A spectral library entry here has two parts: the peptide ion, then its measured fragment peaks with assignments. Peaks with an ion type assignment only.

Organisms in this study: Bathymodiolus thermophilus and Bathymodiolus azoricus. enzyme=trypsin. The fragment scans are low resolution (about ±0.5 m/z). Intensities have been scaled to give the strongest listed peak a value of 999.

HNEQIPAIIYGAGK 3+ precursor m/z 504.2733
332.30 40 y4
445.59 999 y9++
452.26 116 b8++
509.27 66 b4
590.37 99 b10++ or y6-H2O
608.42 96 y6
622.33 407 b5
623.50 120 b5 iso1
654.45 87 b12++
721.51 48 y7
889.44 103 y9
903.55 30 b8
Estimated probability: 0.99

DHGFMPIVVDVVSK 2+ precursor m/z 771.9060
253.20 156 b2
457.18 251 b4
570.29 97 b5-H2O
588.21 438 b5
589.37 62 b5 iso1
646.40 94 y6
714.40 258 y13++
745.31 146 y7
762.85 999 parent-H2O++
897.31 64 b8
955.52 763 y9
956.45 127 y9 iso1
996.53 104 b9
1086.59 389 y10
1111.41 108 b10
1210.60 100 b11
1233.55 123 y11
1290.54 455 y12
1309.55 113 b12
Estimated probability: 0.99